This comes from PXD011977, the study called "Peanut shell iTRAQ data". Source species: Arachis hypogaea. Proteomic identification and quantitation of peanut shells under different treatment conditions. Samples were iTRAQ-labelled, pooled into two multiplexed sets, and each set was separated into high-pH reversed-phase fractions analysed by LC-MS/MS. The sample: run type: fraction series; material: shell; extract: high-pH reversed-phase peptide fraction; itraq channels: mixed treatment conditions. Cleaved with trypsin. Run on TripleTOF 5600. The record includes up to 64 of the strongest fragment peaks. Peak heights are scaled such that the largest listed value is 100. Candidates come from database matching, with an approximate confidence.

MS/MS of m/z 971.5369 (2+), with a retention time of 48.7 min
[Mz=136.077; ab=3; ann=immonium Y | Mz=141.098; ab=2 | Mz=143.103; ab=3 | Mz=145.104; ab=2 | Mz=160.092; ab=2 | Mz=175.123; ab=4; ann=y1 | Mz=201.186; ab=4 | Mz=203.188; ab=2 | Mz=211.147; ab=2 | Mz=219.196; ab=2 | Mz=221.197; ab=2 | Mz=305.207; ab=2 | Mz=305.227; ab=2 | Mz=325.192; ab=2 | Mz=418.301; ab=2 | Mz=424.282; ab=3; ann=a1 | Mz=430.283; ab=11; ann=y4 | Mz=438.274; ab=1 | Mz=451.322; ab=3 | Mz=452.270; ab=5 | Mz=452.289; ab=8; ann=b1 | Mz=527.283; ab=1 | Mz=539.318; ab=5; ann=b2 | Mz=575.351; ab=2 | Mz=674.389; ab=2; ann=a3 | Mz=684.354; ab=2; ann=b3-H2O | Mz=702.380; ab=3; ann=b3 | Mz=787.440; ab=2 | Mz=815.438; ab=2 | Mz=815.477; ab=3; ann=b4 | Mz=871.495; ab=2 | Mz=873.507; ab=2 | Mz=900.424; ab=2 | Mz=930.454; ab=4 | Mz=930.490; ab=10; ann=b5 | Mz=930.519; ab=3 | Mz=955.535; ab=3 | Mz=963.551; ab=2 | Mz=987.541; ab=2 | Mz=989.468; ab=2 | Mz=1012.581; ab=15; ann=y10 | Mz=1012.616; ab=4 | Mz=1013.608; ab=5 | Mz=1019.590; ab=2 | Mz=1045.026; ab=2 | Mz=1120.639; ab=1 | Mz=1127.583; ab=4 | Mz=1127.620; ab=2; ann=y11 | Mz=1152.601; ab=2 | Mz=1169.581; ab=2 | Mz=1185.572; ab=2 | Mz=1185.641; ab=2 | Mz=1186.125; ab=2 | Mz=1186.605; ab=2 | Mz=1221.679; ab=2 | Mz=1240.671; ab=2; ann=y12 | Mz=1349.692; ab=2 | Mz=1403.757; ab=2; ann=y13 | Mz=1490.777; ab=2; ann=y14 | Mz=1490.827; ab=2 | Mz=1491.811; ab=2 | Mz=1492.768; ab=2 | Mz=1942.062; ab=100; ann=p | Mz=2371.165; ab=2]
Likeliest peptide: (+304.21)-FSYLN(+0.98)GPTIVDAALR (moderate, 80%)
Observed mass: 1941.059 Da